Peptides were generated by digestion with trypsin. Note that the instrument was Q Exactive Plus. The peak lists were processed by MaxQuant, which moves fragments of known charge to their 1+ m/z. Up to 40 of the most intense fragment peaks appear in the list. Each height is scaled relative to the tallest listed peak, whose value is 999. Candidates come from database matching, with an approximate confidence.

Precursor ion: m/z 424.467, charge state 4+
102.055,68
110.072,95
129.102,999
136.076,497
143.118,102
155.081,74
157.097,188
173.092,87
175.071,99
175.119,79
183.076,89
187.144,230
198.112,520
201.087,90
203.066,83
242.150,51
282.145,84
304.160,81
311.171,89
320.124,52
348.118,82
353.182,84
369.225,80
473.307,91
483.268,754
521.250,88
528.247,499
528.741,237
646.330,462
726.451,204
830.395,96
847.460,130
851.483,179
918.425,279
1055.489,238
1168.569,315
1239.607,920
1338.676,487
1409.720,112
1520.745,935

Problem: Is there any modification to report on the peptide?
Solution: No modifications to list.

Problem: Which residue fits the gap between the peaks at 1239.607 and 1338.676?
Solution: Observed 99.069, residue mass 99.068, matched to valine (V).

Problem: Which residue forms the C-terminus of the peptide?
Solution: Residue: arginine (R).

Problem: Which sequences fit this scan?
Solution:
1) GVEAVAIHGGKDQEER [confident, 99%]

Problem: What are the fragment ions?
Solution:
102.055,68 immonium E
110.072,95 immonium H
129.102,999 a2
136.076,497 unassigned
143.118,102 unassigned
155.081,74 unassigned
157.097,188 b2
173.092,87 internal-EA-28
175.071,99 unassigned
175.119,79 y1
183.076,89 internal-EA-18
187.144,230 unassigned
198.112,520 unassigned
201.087,90 internal-EA
203.066,83 unassigned
242.150,51 internal-AVA
282.145,84 unassigned
304.160,81 y2
311.171,89 unassigned
320.124,52 unassigned
348.118,82 unassigned
353.182,84 y13^4
369.225,80 unassigned
473.307,91 unassigned
483.268,754 unassigned
521.250,88 unassigned
528.247,499 y9^2
528.741,237 unassigned
646.330,462 unassigned
726.451,204 unassigned
830.395,96 unassigned
847.460,130 unassigned
851.483,179 unassigned
918.425,279 y8
1055.489,238 y9
1168.569,315 y10
1239.607,920 y11
1338.676,487 y12
1409.720,112 y13
1520.745,935 b15